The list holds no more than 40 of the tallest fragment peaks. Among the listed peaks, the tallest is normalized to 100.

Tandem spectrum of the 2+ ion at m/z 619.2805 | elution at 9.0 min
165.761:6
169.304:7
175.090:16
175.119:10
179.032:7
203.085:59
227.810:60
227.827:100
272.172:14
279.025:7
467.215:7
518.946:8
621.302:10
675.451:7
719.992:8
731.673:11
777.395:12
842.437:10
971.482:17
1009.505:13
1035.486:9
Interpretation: AMEEGVM[Oxidation]AVER (good)
Elemental formula: C49H84N14O19S2 | Theoretical neutral mass: 1236.5479 Da | Explained intensity: 36% | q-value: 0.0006 | Precursor neutral mass: 1236.546 Da
Peak annotations: b2 (203.085) | y9-CH4SO (971.482) | a2 (175.090) | y7 (777.395) | y8-CH4SO (842.437) | y1 (175.119) | y5 (621.302) | y9 (1035.486)

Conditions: Protein cleavage by trypsin. The mass spectrometer was Orbitrap Exploris 240.